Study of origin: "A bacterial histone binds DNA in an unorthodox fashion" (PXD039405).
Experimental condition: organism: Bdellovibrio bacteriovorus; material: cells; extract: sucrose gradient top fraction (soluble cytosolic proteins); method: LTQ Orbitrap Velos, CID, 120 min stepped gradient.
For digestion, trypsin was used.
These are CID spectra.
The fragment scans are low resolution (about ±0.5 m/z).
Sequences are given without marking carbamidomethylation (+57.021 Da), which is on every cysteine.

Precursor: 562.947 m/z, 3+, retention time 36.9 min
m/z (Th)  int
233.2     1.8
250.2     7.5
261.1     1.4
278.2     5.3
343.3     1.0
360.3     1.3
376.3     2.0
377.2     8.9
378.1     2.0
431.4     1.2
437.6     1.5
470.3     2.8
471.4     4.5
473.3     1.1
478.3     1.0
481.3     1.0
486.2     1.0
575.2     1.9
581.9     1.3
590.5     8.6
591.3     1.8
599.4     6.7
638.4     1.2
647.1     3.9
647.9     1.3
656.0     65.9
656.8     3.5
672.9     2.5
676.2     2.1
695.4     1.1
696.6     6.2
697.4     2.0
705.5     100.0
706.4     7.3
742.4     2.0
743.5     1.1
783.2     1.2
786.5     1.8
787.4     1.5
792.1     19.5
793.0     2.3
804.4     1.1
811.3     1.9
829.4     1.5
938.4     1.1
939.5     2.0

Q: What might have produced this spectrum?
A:
- NYVLQQHQTAQNSR (prob. 99%)

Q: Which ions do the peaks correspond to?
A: {"705.5": "y(12)++", "656.0": "y(11)++", "377.2": "b(3)", "590.5": "y(10)-H2O++ or a(5)", "250.2": "a(2)", "599.4": "y(10)++", "696.6": "y(12)-H2O++", "278.2": "b(2)", "471.4": "y(8)++", "676.2": "y(6)", "378.1": "b(3) iso1"}

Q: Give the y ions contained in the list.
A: y6, y8, y10, y11 and y12.